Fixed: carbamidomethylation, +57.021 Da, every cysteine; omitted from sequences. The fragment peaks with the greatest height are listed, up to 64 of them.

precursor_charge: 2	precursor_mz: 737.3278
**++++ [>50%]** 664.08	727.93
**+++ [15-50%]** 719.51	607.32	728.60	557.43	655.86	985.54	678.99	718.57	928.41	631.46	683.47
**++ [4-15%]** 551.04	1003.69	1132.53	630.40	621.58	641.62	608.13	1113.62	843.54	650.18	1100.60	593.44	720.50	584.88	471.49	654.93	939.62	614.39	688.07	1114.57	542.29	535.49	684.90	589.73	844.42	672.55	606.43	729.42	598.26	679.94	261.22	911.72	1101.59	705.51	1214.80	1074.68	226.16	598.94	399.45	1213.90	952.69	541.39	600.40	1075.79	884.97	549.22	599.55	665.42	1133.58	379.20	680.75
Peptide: VNKECCHGDLLE
P(correct): 99%
Alternative assignments: n/a
Theoretical neutral mass: 1472.6388 Da
Mass error: +1.5 ppm
Explained intensity: 49%
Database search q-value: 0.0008
Source protein: Albumin (Alb, P07724)
Residues the ladder does not order: N2-K3
Peak assignments: {"y2": 261.22, "b4": 471.49, "b9++": 551.04, "b10++": 607.32, "b5-NH3": 614.39, "b5": 631.46, "b11++": 664.08, "y6-H2O": 665.42, "y11-H2O++": 678.99, "y6": 683.47, "y11++": 688.07, "precursor-H2O++": 727.93, "y7": 843.54, "y7 M+1": 844.42, "b7": 928.41, "b8": 985.54, "b9": 1100.60, "b9 M+1": 1101.59, "y9": 1132.53, "y9 M+1": 1133.58}

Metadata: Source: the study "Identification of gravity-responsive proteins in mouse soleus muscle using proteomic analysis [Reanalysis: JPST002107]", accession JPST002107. Species of origin: Mus musculus. Conditions of this sample: strain: C57BL/6J; material: soleus muscle; treatment: spaceflight. Enzyme used for proteolysis: trypsin. Note that the instrument was LTQ Orbitrap Elite. Fragment tolerance: 0.5 m/z.